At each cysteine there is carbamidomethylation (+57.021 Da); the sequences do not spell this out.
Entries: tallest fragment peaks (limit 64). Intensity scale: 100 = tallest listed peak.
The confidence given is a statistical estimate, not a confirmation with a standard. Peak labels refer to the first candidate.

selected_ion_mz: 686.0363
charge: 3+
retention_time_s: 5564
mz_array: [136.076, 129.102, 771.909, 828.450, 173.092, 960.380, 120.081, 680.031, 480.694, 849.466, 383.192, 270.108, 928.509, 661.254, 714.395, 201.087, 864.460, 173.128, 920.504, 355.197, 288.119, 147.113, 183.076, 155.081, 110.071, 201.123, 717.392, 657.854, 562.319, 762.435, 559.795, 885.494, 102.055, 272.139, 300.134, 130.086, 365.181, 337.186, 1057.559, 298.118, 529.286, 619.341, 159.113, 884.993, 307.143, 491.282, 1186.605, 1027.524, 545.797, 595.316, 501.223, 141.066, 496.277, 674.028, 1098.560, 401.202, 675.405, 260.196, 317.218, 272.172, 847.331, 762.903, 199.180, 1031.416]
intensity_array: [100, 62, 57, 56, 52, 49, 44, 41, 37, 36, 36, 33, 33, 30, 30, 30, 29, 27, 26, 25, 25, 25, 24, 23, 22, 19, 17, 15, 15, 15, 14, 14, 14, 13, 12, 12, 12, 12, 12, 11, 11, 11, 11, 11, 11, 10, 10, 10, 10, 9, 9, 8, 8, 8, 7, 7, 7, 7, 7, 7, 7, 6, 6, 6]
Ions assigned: 147.113 [y1]; 260.196 [y2]; 317.218 [y3]; 159.113 [y3^2+]; 491.282 [y5]; 562.319 [y6]; 675.405 [y7]; 762.435 [y8]; 849.466 [y9]; 920.504 [y10]; 1057.559 [y11]; 529.286 [y11^2+]; 1186.605 [y12]; 657.854 [y13^2+]; 714.395 [y14^2+]; 771.909 [y15^2+]; 828.450 [y16^2+]; 884.993 [y17^2+]; 928.509 [y18^2+]; 619.341 [y18^3+]; 201.087 [b2]; 288.119 [b3]; 401.202 [b4]; 129.102 [y1-H2O]; 130.086 [y1-NH3]; 762.903 [y15-H2O^2+]; 183.076 [b2-H2O]; 270.108 [b3-H2O]; 383.192 [b4-H2O]; 496.277 [b5-H2O]; 559.795 [b10-H2O^2+]; 595.316 [b11-H2O^2+]; 102.055 [a1]; 173.092 [a2]; 680.031 [p-H2O^3+]; 173.128 [int SL-CO]; 201.123 [int SL]; 110.071 [imm. H]; 885.494 [y17^2+ M+1]
Rank 1: EASLLDLKEHASSLASSGLK, confident
Molecular formula: C88H150N24O32
Calculated mass: 2055.0848 Da
Mass error: +1.1 ppm
From protein: ELKS/Rab6-interacting/CAST family member 1 (ERC1, Q8IUD2)
Location: 672-691
Precursor neutral mass: 2055.087 Da
Residues the ladder does not order: E1-A2

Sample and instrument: Sample species: Homo sapiens. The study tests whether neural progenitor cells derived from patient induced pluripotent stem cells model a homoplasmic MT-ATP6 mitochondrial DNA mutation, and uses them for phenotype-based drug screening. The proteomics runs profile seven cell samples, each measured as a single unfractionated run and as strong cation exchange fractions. Sample details: method: strong cation exchange fractionation; extract: strong cation exchange peptide fraction; fraction: SCX fraction X. enzyme=trypsin. For these spectra the fragmentation method was HCD.